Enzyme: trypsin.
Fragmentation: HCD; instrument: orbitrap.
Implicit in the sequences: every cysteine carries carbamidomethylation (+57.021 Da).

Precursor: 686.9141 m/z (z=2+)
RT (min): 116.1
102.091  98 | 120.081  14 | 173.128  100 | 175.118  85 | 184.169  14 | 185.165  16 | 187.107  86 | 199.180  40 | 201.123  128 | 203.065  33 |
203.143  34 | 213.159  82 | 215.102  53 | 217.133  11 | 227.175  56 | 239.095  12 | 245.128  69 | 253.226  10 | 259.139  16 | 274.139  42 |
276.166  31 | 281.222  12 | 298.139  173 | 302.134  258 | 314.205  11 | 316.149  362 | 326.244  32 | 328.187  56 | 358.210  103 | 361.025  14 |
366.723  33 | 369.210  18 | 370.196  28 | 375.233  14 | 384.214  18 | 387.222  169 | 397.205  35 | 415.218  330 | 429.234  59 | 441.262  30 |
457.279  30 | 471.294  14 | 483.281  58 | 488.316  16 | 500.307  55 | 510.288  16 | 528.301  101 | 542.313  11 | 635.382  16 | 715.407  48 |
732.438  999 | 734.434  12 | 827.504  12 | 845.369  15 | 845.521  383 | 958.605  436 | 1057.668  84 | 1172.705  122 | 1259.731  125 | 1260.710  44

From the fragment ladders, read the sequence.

A precursor at m/z 686.9141 with charge 2+ means a neutral mass of 1371.814 Da.

y series, read from the C-terminus, beginning at water plus a proton (19.018):
y1 175.118: +156.100 = R
y2 276.166: +101.048 = T
y3 375.233: +99.067 = V
y4 488.316: +113.083 = L/I
y5 635.382: +147.066 = F
y6 732.438: +97.056 = P
y7 845.521: +113.083 = L/I
y8 958.605: +113.084 = L/I
y9 1057.668: +99.063 = V
y10 1172.705: +115.037 = D
y11 1259.731: +87.026 = S
How far from the last y ion to MH+? 113.09 = L/I

b ions: N-terminus first, starting mass one proton (1.007):
b2 201.123: +200.116 = a gap consistent with L/I + S, or T + V
b3 316.149: +115.026 = D
b4 415.218: +99.069 = V
b5 528.301: +113.083 = L/I

The sequence assigned to this spectrum is ISDVLLPFLVTR, and its computed mass is 1371.813 Da. Caveat: nothing in these steps tells L from I.

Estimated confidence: 99%
Peak annotations: 120.081 -> Imm-F; 173.128 -> a2; 175.118 -> y1; 185.165 -> int VL-28; 187.107 -> int DV-28; 199.180 -> int LL-28; 201.123 -> b2; 203.065 -> int SD; 213.159 -> int VL; 215.102 -> int DV; 217.133 -> int PF-28; 227.175 -> int LL; 245.128 -> int PF; 259.139 -> y2-17; 276.166 -> y2; 298.139 -> b3-18; 302.134 -> int SDV; 314.205 -> int LVT; 316.149 -> b3; 326.244 -> int VLL; 328.187 -> int DVL; 358.210 -> y3-17; 366.723 -> y6(2+); 375.233 -> y3; 387.222 -> a4; 397.205 -> b4-18; 415.218 -> b4; 457.279 -> int PFLV; 471.294 -> y4-17; 488.316 -> y4; 500.307 -> a5; 510.288 -> b5-18; 528.301 -> b5; 635.382 -> y5; 715.407 -> y6-17; 732.438 -> y6; 827.504 -> y7-18; 845.521 -> y7; 958.605 -> y8; 1057.668 -> y9; 1172.705 -> y10; 1259.731 -> y11